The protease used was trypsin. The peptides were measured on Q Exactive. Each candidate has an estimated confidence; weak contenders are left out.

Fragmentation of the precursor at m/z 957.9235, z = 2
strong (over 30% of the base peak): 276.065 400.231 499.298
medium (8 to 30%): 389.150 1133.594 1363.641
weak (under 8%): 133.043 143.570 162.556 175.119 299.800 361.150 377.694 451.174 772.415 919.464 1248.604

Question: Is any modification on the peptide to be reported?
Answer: Yes, namely carbamidomethylation on C1, oxidation on M9 and carbamidomethylation on C10.

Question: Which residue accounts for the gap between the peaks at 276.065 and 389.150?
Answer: The residue mass of leucine or isoleucine (L/I) is 113.084, which matches the gap of 113.085.

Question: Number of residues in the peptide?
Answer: Length: 15 residues.

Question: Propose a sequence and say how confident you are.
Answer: C(+57.02)DLYDDLTM(+15.99)C(+57.02)IVPQR
Est. probability: 99%
Runners-up: n/a

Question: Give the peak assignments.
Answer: 133.043 -> a1, 175.119 -> y1, 276.065 -> b2, 361.150 -> a3, 389.150 -> b3, 400.231 -> y3, 499.298 -> y4, 772.415 -> y6, 1133.594 -> y9, 1248.604 -> y10, 1363.641 -> y11

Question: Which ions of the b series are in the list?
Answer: b2 and b3.

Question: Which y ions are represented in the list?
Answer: y1, y3, y4, y6, y9, y10 and y11.